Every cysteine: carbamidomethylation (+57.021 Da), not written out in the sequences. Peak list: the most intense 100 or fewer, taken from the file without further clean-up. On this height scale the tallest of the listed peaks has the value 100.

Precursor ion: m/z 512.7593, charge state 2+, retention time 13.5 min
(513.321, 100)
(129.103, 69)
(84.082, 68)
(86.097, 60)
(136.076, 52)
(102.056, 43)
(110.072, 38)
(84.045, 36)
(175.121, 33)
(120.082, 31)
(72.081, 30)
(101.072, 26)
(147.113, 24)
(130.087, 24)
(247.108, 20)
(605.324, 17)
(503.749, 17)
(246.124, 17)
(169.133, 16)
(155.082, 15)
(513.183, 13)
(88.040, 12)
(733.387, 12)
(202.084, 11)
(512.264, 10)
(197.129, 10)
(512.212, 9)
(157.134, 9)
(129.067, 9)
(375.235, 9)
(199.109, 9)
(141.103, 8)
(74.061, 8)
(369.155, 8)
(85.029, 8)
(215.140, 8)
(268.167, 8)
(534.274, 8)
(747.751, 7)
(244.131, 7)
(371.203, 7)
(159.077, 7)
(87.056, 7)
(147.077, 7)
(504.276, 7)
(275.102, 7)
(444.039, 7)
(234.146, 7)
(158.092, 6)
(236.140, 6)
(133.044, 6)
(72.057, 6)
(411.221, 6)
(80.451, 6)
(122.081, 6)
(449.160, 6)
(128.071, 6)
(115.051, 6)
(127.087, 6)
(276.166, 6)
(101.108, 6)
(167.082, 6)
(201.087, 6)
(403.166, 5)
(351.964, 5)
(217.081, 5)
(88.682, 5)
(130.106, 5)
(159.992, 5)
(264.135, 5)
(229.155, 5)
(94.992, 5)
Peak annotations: 136.076 (immonium Y), 102.056 (immonium E), 84.045 (immonium E-H2O), 175.121 (y1), 72.081 (immonium V), 101.072 (a1), 605.324 (y5), 503.749 (p-H2O²⁺), 733.387 (y6), 375.235 (y3), 74.061 (immonium T), 244.131 (y4-NH3²⁺), 504.276 (y4), 275.102 (b2-NH3), 158.092 (y1-NH3), 276.166 (y2), 403.166 (b3-NH3), 264.135 (a2)
Best match: QYQTEVTR [very likely, 95%]
Modified residues: none
Calculated mass: 1023.4985 Da
Precursor mass error: +5.4 ppm
Intensity explained: 29%
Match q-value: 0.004
Protein's organism: Plasmodium falciparum
Measured neutral mass: 1023.504 Da
Termini: one end was not made by the enzyme

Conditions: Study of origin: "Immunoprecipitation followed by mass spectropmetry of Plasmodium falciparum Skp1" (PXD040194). The origin of the sample is Plasmodium falciparum 3D7. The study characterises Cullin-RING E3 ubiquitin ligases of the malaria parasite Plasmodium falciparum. The digest was prepared with trypsin. Fragment spectra were generated by HCD and measured on Q Exactive HF.